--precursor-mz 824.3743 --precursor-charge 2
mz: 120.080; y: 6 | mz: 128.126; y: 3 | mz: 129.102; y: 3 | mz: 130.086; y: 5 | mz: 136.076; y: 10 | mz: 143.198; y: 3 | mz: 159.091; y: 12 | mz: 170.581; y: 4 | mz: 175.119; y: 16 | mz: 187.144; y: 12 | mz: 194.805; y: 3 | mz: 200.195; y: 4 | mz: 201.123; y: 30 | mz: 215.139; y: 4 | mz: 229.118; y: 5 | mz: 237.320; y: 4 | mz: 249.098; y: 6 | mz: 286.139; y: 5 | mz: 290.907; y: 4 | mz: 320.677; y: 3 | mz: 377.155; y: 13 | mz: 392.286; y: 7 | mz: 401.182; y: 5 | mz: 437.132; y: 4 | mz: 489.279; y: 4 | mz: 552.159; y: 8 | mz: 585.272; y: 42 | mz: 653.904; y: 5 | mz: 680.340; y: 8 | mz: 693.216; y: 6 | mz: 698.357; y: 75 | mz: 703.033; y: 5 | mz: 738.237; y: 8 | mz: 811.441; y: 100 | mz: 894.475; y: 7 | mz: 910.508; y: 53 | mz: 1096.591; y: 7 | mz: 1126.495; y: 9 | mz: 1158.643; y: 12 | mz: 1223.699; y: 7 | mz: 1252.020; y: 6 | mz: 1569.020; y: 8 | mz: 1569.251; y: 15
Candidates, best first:
  DIGC[Trioxidation]DWVILGHSER: 90%
PTMs: trioxidation on C4
Theoretical neutral mass: 1646.7359 Da
Mass error: -1.1 ppm
Share of listed intensity explained: 67%
Bonds covered: 9 of 13
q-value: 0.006
Measured neutral mass: 1646.734 Da
Marked peaks: 159.091: imm(W), 175.119: y1, 201.123: a2, 229.118: b2, 286.139: b3, 401.182: internal DWV, 437.132: b4, 552.159: b5, 585.272: y5, 680.340: y6-H2O, 698.357: y6, 738.237: b6, 811.441: y7, 910.508: y8, 1096.591: y9

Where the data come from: The specimen is from Schistosoma mansoni. Conditions of this sample: material: esophageal fragment of adult worm; time: adult, 45 days after mouse infection. Digested with trypsin. MS instrument: Q Exactive HF.